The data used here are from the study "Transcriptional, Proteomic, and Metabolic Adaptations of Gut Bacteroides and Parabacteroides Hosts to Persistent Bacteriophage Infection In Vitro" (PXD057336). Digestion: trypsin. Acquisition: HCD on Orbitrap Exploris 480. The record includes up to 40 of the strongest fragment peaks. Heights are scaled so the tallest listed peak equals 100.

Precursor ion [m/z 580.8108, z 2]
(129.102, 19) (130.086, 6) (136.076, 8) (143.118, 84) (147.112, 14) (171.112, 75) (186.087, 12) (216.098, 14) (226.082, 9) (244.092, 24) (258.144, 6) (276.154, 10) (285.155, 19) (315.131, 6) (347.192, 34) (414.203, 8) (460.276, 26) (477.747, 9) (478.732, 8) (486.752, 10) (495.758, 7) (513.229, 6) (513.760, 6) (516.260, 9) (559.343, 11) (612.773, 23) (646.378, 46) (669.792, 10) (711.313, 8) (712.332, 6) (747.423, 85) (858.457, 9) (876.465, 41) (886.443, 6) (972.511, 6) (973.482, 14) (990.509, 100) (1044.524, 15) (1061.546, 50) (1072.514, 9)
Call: VANETSVIAEK
Assignment confidence: 99%
Modifications: none; Chemical formula: C49H85N13O19; Bond coverage: 10 of 10; From protein: YtxH domain-containing protein (DW712_04500, A0A139KM07); Precursor neutral mass: 1159.607 Da; Order not shown by the fragments: none
Annotated peaks:
(129.102, 19)[y1-H2O] (130.086, 6)[y1-NH3] (136.076, 8)[n/a] (143.118, 84)[a2] (147.112, 14)[y1] (171.112, 75)[b2] (186.087, 12)[int. AN] (216.098, 14)[int. NE-CO] (226.082, 9)[int. NE-H2O] (244.092, 24)[int. NE] (258.144, 6)[y2-H2O] (276.154, 10)[y2] (285.155, 19)[b3] (315.131, 6)[int. ANE] (347.192, 34)[y3] (414.203, 8)[n/a] (460.276, 26)[y4] (477.747, 9)[n/a] (478.732, 8)[n/a] (486.752, 10)[y9-H2O(2+)] (495.758, 7)[y9(2+)] (513.229, 6)[n/a] (513.760, 6)[n/a] (516.260, 9)[n/a] (559.343, 11)[y5] (612.773, 23)[n/a] (646.378, 46)[y6] (669.792, 10)[n/a] (711.313, 8)[n/a] (712.332, 6)[n/a] (747.423, 85)[y7] (858.457, 9)[y8-H2O] (876.465, 41)[y8] (886.443, 6)[n/a] (972.511, 6)[n/a] (973.482, 14)[y9-NH3] (990.509, 100)[y9] (1044.524, 15)[y10-NH3] (1061.546, 50)[y10] (1072.514, 9)[n/a]